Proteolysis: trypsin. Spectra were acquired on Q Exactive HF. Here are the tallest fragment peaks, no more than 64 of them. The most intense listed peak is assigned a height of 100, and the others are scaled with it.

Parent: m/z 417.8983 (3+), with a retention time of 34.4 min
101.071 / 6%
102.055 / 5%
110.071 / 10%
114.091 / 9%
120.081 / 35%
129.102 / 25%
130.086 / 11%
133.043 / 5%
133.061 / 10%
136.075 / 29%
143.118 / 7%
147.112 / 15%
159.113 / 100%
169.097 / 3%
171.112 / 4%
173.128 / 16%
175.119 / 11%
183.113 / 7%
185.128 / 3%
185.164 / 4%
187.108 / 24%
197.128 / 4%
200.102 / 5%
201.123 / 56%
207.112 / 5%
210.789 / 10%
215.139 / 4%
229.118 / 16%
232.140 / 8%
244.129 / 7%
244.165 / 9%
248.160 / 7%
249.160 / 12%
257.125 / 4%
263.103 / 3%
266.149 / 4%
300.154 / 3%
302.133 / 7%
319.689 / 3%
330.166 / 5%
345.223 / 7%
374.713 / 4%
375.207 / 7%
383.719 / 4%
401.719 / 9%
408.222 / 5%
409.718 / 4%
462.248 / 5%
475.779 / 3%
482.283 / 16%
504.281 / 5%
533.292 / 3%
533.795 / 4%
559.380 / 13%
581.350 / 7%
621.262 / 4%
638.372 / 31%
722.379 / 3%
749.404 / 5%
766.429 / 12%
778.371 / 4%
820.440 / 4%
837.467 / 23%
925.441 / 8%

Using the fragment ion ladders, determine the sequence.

Neutral precursor mass: 1250.673 Da, from m/z 417.8983 at charge 3+.

y ions, from the C-terminus, starting at water plus a proton (19.018):
y1 175.119: +156.101 = R
y2 232.140: +57.021 = G
y3 345.223: +113.083 = L/I
y4 482.283: +137.060 = H
y5 581.350: +99.067 = V
y6 638.372: +57.022 = G
y7 766.429: +128.057 = Q
y8 837.467: +71.038 = A
What remains between the final y ion and the whole peptide (MH+)? 414.21 = an unresolved gap

b-ion series, N-terminus onward, starting at 1.007 (a proton):
b2 187.108: +186.101 = maybe S + V; order not shown
b3 302.133: +115.025 = D

Between the cleavages of b 302.133 and y 837.467, by the precursor mass: 113.09 = L/I

Partial sequence: (186.101 Da)DLAQGVHLGR. Read L as L or I.

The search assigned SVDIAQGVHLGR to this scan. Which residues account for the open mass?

The gap of 186.101 is SV, calculated 186.100.
The peptide's calculated mass is 1250.673 Da.

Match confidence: very high, 99%
Ion assignments:
175.119 → y1
232.140 → y2
345.223 → y3
482.283 → y4
581.350 → y5
638.372 → y6
319.689 → y6^2
766.429 → y7
383.719 → y7^2
837.467 → y8
475.779 → y9^2
533.292 → y10^2
187.108 → b2
302.133 → b3
749.404 → y7-NH3
375.207 → y7-NH3^2
820.440 → y8-NH3
169.097 → b2-H2O
159.113 → a2
143.118 → internal LG-CO
171.112 → internal LG
185.128 → internal IA
200.102 → internal AQ
201.123 → internal DI-CO
229.118 → internal DI
257.125 → internal AQG
300.154 → internal DIA
101.071 → imm. Q
110.071 → imm. H
533.795 → y10^2+i